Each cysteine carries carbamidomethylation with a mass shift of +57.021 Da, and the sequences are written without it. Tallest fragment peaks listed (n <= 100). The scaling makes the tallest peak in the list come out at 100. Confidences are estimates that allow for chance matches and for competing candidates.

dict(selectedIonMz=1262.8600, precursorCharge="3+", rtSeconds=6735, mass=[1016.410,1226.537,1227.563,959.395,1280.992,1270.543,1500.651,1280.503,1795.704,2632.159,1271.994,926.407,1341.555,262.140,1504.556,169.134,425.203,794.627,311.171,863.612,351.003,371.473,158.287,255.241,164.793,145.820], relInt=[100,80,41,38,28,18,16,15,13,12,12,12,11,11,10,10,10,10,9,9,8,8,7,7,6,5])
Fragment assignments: 262.14 (y2 +DK) | 425.20 (y3 +Y) | 959.40 (y7) | 1016.41 (y8 +G) | 1226.54 (y10 +PL) | 1341.56 (y11 +D) | 1795.70 (y33^2) | 311.17 (b3 +PVN) | 1270.54 (b13) | 1500.65 (b15 +TQ[Deamidated]) | 1280.99 (b25^2) | 1271.99 (b25-H2O^2) | 169.13 (a2)
Best hit: PVNGEDKGDSGVDTQ[Deamidated]NSEGNADEEDPLGPNCYYDK
Probability: 0.35
Next best: PVNGEDKGDSGVDTQNSEGNADEEDPLGPNCYYDK as its M+1 isotope [0.35]; PVNGEDKGDSGVDTQNSEGN[Deamidated]ADEEDPLGPNCYYDK [0.10]; PVNGEDKGDSGVDTQN[Deamidated]SEGNADEEDPLGPNCYYDK [0.10]
From protein: Protein LSM14 homolog A (LSM14A, Q8ND56); Position in protein: 331-365; Observed mass: 3785.558 Da

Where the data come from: The specimen is from Homo sapiens. Conditions of this sample: strain: HEK293T; material: cells; method: Q Exactive, data-dependent MS/MS. Protease: trypsin. These are HCD spectra.